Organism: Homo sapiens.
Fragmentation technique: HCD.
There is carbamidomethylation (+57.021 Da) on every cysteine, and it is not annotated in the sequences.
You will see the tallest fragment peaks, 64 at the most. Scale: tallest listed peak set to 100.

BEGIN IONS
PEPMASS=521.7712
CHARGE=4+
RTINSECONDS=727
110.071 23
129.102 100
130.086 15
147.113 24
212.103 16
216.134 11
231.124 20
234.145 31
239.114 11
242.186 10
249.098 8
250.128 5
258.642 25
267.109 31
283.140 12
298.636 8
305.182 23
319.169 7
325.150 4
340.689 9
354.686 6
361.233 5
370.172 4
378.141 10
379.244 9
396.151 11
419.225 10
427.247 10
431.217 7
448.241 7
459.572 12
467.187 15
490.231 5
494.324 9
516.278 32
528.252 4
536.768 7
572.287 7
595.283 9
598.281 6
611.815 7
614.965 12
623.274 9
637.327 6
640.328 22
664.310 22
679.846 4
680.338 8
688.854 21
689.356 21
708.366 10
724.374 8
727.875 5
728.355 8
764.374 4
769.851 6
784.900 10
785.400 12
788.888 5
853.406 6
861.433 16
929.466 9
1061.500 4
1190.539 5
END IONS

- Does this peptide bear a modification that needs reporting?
  None.

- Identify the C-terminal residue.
  K = lysine.

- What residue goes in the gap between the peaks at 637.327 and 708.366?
  The difference is 71.039, which corresponds to alanine (A), residue mass 71.037.

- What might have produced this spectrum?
  IKHEEAPGHRPTTNPNASK
Reliability: 99%

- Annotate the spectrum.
  - 129.102: y1-H2O
- 516.278: y5
- 267.109: int HE
- 234.145: y2
- 258.642: y5^2
- 147.113: y1
- 305.182: y3
- 110.071: Imm-H
- 640.328: y12^2
- 689.356: y13^2 isotope
- 688.854: y13^2
- 212.103: int NP
- 467.187: int HEEA
- 130.086: y1-NH3
- 785.400: b14^2 isotope
- 459.572: y13^3
- 283.140: int PNA
- 614.965: y17^3
- 396.151: int HEE
- 216.134: y2-H2O
- 239.114: int HE-CO
- 242.186: b2
- 378.141: int HEE-H2O
- 708.366: b6
- 784.900: b14^2
- 419.225: y4
- 929.466: y9
- 379.244: b3
- 249.098: int HE-H2O
- 680.338: y13-NH3^2
- 724.374: y14^2
- 319.169: b5^2
- 611.815: y11^2
- 448.241: int PGHR
- 637.327: b5
- 853.406: y16^2
- 354.686: b6^2
- 788.888: y15^2
- 250.128: y5-NH3^2
- 727.875: b13^2
- 361.233: b3-H2O
- 370.172: int PNAS
- 679.846: y13-H2O^2

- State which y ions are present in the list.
  y1, y2, y3, y4, y5, y9, y11, y12, y13, y14, y15, y16 and y17.

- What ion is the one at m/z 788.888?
  The annotation at m/z 788.888 is y15^2, which stands for the last 15 residues (EAPGHRPTTNPNASK), charge 2+.